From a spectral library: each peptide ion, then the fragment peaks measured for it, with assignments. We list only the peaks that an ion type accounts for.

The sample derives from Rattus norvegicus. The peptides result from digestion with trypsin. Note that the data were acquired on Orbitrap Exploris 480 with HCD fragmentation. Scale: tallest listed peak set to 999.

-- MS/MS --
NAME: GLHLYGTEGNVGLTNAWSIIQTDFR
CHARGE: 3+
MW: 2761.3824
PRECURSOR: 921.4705
# ProductMz|intensity|Ion
110.0714|147|H immonium
120.0809|123|F immonium
136.0754|173|Y immonium
143.1173|76|a2
159.0915|246|W immonium
175.1190|200|y1
186.0859|53|internal NA
215.1384|48|internal LT
216.0976|116|internal TN
242.1476|48|internal IQ
269.1222|61|internal TNA-H2O
287.1346|101|internal TNA
308.1715|180|b3
322.1873|448|y2
421.2549|177|b4
437.2177|106|y3
521.7505|71|b10 2+
538.2617|229|y4
584.3203|156|b5
591.2811|70|b12-NH3 2+
599.7919|84|b12 2+
641.3318|55|b6
648.3105|64|y5-H2O
649.2941|61|y5-NH3
666.3209|456|y5
698.3449|72|b14-NH3 2+
706.8556|78|b14 2+
755.3739|59|b15-NH3 2+
779.4043|684|y6
790.3929|107|b16-H2O 2+
799.3992|314|b16 2+
853.4099|58|b8-H2O
871.4379|106|b8
883.4313|48|b17-H2O 2+
892.4867|394|y7
927.4409|72|b18-NH3 2+
928.4534|86|b9
935.9518|54|b18 2+
979.5199|999|y8
1040.5273|52|b20-NH3 2+
1042.4954|321|b10
1141.5646|322|b11
1148.5658|63|y9-NH3
1165.6014|800|y9
1181.5602|56|b12-NH3
1198.5859|258|b12
1236.6307|240|y10
1311.6641|176|b13
1350.6831|264|y11
1412.7020|72|b14
1451.7269|219|y12
1597.7959|114|b16
1604.7941|53|y14-NH3
1621.8396|104|y14
Reliability: 99%

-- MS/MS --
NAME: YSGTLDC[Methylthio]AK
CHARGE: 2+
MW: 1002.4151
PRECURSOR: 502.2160
# ProductMz|intensity|Ion
129.1022|40|y1-H2O
130.0862|18|y1-NH3
136.0757|999|Y immonium
147.1128|58|y1
159.0766|18|internal GT
201.1235|16|y2-NH3
218.1496|30|y2
223.1077|274|a2
233.0926|17|b2-H2O
246.1083|11|internal SGT
251.1025|98|b2
290.1144|15|b3-H2O
367.1463|86|y3
387.1888|11|internal GTLD
482.1728|78|y4
595.2573|68|y5
696.3056|43|y6
735.3181|19|y7-H2O
753.3265|316|y7
822.3475|51|y8-H2O
840.3577|412|y8
Reliability: 99%

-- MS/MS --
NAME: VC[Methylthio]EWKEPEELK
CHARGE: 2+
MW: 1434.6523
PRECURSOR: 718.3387
# ProductMz|intensity|Ion
129.1022|914|y1-H2O
130.0863|311|y1-NH3
147.1127|889|y1
159.0914|428|W immonium
221.0776|558|a2
249.0721|521|b2
260.1967|484|y2
378.1150|538|b3
389.2422|141|y3
529.7800|258|y8 2+
536.1967|112|a4
564.1907|129|b4
585.2948|263|y9-H2O 2+
594.3026|248|y9 2+
615.3352|999|y5
668.7986|667|y10 2+
709.3334|135|parent-H2O 2+
726.3676|373|y6-H2O
744.3773|583|y6
821.3312|359|b6
872.4723|848|y7
1047.4209|99|b8
1058.5521|585|y8
1176.4746|244|b9
1187.5947|343|y9
1336.6002|146|y10
Reliability: 99%

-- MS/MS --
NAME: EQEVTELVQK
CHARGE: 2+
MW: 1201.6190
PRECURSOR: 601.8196
# ProductMz|intensity|Ion
129.1022|186|y1-H2O
130.0861|131|y1-NH3
147.1126|293|y1
240.0982|783|b2-H2O
241.0832|114|b2-NH3
257.1601|118|y2-H2O
258.1090|161|b2
258.1454|195|y2-NH3
275.1714|251|y2
344.1813|94|internal TEL
369.1401|495|b3-H2O
374.2401|235|y3
387.1508|66|b3
443.2512|96|internal VTEL
468.2067|81|b4-H2O
487.3236|206|y4
528.2932|70|y9-H2O 2+
569.2597|131|b5-H2O
616.3674|222|y5
717.4139|999|y6
816.4817|356|y7
927.5144|122|y8-H2O
928.5042|54|y8-NH3
945.5211|533|y8
Reliability: 99%